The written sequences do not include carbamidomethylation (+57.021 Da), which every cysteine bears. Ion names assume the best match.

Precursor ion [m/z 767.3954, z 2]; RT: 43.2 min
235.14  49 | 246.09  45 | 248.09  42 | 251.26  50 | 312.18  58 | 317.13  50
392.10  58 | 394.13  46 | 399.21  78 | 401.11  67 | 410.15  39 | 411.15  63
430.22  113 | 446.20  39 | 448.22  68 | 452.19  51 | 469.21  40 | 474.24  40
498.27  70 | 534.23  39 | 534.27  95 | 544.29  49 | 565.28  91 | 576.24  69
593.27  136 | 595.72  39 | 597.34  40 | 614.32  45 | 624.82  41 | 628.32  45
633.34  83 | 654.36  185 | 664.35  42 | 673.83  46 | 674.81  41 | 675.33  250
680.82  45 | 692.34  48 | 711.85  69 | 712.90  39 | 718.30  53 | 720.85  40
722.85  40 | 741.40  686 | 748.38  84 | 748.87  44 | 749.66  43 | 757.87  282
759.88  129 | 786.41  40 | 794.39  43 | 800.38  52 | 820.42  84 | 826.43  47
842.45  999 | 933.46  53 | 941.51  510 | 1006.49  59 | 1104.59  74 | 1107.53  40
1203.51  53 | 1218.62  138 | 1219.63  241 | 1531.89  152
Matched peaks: {"246.09": "int. MN", "312.18": "y2", "399.21": "y3", "430.22": "b4", "498.27": "y4", "565.28": "a5", "576.24": "b5-NH3", "593.27": "b5", "597.34": "y5", "654.36": "y6", "664.35": "a6", "675.33": "y12^2", "692.34": "b6", "741.40": "y7", "842.45": "y8", "941.51": "y9", "1104.59": "y10", "1218.62": "y11"}
Rank 1: LAMNYVTSGVVSHR, very strong, 99%
Mods: none | Calculated monoisotopic mass: 1532.7769 Da | Mass error: -0.5 ppm | Explained intensity: 55% | Order not fixed by the main ion series: L1-A2, H13-R14

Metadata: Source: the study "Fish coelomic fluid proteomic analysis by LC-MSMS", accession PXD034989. Peptides were produced with trypsin as the protease. Instrument for these spectra: timsTOF Pro.